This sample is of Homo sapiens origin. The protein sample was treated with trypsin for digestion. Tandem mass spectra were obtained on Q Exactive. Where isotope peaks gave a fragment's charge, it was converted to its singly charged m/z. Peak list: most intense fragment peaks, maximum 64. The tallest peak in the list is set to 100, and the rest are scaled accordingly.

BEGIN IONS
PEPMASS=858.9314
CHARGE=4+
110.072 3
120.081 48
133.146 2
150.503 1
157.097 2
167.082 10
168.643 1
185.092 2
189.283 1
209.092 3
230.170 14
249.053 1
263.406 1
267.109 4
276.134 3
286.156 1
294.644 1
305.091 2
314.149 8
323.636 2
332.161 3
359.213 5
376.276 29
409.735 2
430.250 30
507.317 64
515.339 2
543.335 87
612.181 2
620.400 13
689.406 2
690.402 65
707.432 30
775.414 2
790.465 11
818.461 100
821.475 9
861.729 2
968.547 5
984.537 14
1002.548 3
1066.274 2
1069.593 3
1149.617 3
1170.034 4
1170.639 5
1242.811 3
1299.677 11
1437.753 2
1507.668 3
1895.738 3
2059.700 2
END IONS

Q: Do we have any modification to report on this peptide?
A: Yes, the peptide has a TMT 6/10/11-plex tag on the N-terminus, carbamidomethylation on C14 and a TMT 6/10/11-plex tag on K26.

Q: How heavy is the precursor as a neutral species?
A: Applying (m/z − 1.00728) × 4 yields 3431.696 Da.

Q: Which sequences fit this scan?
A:
1. (tmt)-EALFQPSFLGMESC(cam)GIHETTFNSIMK(tmt) [0.99]

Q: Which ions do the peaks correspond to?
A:
376.276 → y1
507.317 → y2
620.400 → y3
707.432 → y4
821.475 → y5
968.547 → y6
1069.593 → y7
1170.639 → y8
1299.677 → y9
775.414 → y11++
359.213 → b1
430.250 → b2
543.335 → b3
690.402 → b4
818.461 → b5
1002.548 → b7
1149.617 → b8
984.537 → b7-H2O
515.339 → a3
790.465 → a5
157.097 → int(PS-CO)
167.082 → int(PS-H2O)
185.092 → int(PS)
267.109 → int(HE)
276.134 → int(FQ)
305.091 → int(SC(cam)G)
314.149 → int(PSF-H2O)
332.161 → int(PSF)
110.072 → immonium H
120.081 → immonium F
230.170 → tag ion

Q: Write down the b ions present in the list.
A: b1, b2, b3, b4, b5, b7 and b8.

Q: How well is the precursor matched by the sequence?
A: The computed m/z is 858.9315; the error is therefore -0.1 ppm.